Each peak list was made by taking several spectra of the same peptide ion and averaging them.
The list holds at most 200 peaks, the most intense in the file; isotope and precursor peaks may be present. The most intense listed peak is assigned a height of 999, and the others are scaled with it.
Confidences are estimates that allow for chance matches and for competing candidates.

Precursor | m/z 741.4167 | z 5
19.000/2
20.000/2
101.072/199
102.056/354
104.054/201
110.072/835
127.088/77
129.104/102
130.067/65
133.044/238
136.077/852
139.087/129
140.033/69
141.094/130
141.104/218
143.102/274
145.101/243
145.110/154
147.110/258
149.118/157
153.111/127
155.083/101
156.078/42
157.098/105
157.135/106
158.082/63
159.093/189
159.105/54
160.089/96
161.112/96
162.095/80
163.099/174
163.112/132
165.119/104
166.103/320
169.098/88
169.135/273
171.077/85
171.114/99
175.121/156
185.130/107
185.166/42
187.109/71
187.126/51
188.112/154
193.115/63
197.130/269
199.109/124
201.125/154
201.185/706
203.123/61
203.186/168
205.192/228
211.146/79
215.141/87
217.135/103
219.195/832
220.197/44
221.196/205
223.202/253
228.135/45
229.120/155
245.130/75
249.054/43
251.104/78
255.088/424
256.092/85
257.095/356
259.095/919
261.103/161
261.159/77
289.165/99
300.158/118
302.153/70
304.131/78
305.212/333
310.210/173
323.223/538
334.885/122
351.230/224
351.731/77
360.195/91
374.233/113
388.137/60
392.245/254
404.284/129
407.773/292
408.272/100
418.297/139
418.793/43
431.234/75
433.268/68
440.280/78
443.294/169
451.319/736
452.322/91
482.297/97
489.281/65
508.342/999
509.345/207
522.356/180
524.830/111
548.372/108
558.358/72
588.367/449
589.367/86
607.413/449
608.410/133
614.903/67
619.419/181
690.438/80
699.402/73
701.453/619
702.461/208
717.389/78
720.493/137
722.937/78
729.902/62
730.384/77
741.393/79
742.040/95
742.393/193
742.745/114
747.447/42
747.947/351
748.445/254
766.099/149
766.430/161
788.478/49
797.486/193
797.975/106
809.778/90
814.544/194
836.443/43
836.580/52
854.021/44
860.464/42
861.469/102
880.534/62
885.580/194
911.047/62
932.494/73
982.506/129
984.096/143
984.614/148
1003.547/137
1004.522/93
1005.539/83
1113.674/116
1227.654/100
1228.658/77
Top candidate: [iTRAQ8plex]-SPVLLALDYNPTGDK[iTRAQ8plex]EAPVYAC[Carbamidomethyl]LVGK[iTRAQ8plex] [0.90]
PTMs: an iTRAQ 8-plex tag on the N-terminus, an iTRAQ 8-plex tag on K15, carbamidomethylation on C22 and an iTRAQ 8-plex tag on K26
Molecular formula: C147[13C]21H272N39[15N]3O48S
Monoisotopic mass: 3702.0470 Da
Explained intensity: 28%
Protein: Peptidase B (pepB, P37095)
Protein's organism: Escherichia coli
Order taken from the database: P2-V3, L7-D8, N10-A21
Peak annotations: 102.056 E immonium | 133.044 C(cam) immonium | 136.077 Y immonium | 300.158 internal-ALD | 305.212 intact tag | 310.210 internal-PVL | 360.195 internal-PVY | 392.245 b1 | 431.234 internal-APVY | 451.319 y1 | 452.322 y1+i | 508.342 y2 | 509.345 y2+i | 588.367 b3 | 589.367 b3+i | 607.413 y3 | 608.410 y3+i | 701.453 b4 | 702.461 b4+i | 720.493 y4 | 809.778 y17³⁺ | 814.544 b5 | 880.534 y5 | 885.580 b6 | 932.494 internal-PTGDK[iTRAQ8plex]E | 1113.674 b8

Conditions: Species: Escherichia coli. These are HCD spectra.